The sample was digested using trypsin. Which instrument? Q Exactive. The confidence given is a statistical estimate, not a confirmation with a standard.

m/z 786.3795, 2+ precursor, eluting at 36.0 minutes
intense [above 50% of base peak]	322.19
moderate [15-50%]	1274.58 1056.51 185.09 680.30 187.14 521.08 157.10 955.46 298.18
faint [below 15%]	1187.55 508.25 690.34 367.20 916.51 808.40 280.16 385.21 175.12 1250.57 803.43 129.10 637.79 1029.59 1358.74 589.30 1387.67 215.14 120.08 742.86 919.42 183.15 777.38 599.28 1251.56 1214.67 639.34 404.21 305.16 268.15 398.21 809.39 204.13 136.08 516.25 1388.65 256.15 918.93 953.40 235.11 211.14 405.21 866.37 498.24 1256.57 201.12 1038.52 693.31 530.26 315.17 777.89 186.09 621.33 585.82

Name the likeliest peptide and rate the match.
SPISMTFKGDADFR
Probability correct: 99%

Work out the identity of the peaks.
- imm. F, 120.08
- a2, 157.10
- y1, 175.12
- internal-PI-CO, 183.15
- b2, 185.09
- internal-IS, 201.12
- internal-PI, 211.14
- b3-H2O, 280.16
- b3, 298.18
- y2-NH3, 305.16
- y2, 322.19
- b4-H2O, 367.20
- b4, 385.21
- b5-H2O, 498.24
- y4, 508.25
- b5, 516.25
- b6-H2O, 599.28
- y11²⁺, 637.79
- y6, 680.30
- y13²⁺, 742.86
- precursor-H2O²⁺, 777.38
- y7, 808.40
- y8, 955.46
- y9, 1056.51
- y10, 1187.55
- b12, 1250.57
- y11-H2O, 1256.57
- y11, 1274.58
- y12, 1387.67
Further peaks fit a co-eluting peptide: TLGSGQLLITGQAEGK (2+, m/z 786.93): y2 204.13, b2 215.14, y4 404.21, y6 589.30, y7 690.34, y8 803.43, y9 916.51, y10 1029.59, y12 1214.67, y14 1358.74